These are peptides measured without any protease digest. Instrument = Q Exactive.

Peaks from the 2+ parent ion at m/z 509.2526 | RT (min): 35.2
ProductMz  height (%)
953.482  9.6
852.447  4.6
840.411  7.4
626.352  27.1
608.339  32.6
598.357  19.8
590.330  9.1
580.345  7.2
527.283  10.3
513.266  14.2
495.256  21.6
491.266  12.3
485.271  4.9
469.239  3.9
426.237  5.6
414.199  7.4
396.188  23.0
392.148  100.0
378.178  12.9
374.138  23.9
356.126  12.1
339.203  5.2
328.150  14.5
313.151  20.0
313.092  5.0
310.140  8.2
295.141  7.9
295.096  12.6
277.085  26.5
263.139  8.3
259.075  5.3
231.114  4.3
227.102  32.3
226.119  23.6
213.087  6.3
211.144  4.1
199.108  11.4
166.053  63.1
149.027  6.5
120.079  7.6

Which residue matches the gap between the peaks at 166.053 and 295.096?
The spacing of 129.043 matches glutamate (E), whose residue mass is 129.043.

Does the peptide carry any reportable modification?
Yes, namely oxidation on M9.

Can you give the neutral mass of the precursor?
By the relation M = (m/z − 1.00728) × 2, M is 1016.491 Da.

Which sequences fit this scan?
LPQSTVPEM(+15.99) (confidence 99%)

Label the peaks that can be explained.
| m/z | ion |
|---|---|
| 392.148 | y3 |
| 166.053 | y1 |
| 608.339 | b6-H2O |
| 227.102 | int PE |
| 626.352 | b6 |
| 277.085 | y2-H2O |
| 374.138 | y3-H2O |
| 226.119 | int PQ |
| 313.151 | int PQS |
| 598.357 | a6 |
| 328.150 | y3-CH4SO |
| 513.266 | int PQSTV |
| 295.096 | y2 |
| 199.108 | int PE-CO |
| 527.283 | b5 |
| 295.141 | int PQS-H2O |
| 414.199 | int PQST |
| 840.411 | y8-CH4SO |
| 426.237 | b4 |
| 339.203 | b3 |
| 852.447 | b8 |
| 211.144 | b2 |

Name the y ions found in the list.
y1, y2 and y3.

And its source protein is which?
Probable ATP-dependent RNA helicase DHX35 (DHX35, Q9H5Z1), residues 414 to 422.

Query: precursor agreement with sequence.
Calculated m/z: 509.2497; error: +5.7 ppm.